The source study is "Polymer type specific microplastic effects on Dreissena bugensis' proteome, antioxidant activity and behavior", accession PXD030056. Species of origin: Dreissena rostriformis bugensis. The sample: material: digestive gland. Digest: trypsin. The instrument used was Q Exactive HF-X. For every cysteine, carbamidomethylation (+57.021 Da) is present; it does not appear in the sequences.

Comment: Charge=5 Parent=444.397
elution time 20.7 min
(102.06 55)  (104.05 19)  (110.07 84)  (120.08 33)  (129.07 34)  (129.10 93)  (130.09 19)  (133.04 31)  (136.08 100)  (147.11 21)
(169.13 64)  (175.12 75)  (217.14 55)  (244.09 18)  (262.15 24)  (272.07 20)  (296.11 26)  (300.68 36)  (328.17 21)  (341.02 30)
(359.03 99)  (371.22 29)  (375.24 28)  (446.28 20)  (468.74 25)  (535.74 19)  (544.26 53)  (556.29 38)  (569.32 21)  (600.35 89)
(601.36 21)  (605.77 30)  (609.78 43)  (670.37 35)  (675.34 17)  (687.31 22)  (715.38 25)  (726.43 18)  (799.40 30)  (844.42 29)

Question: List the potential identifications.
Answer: RGGGDIECYNCHETGHISR
Est. probability: 0.99
Lower-ranked matches: n/a

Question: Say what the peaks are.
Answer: y1 (175.12), y2 (262.15), y3 (375.24), y5 (569.32), y6 (670.37), y7 (799.40), y8++ (468.74), y10++ (605.77), y11++ (687.31), b4 (328.17), b6 (556.29), Imm-E (102.06), Imm-H (110.07), Imm-C(cam) (133.04), Imm-Y (136.08)

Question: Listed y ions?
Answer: y1, y2, y3, y5, y6, y7, y8, y10 and y11.

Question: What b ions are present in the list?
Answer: b4 and b6.

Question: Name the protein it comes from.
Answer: CCHC-type domain-containing protein (DPMN_000110, A0A9D4RP81, Dreissena polymorpha), residues 105 to 123.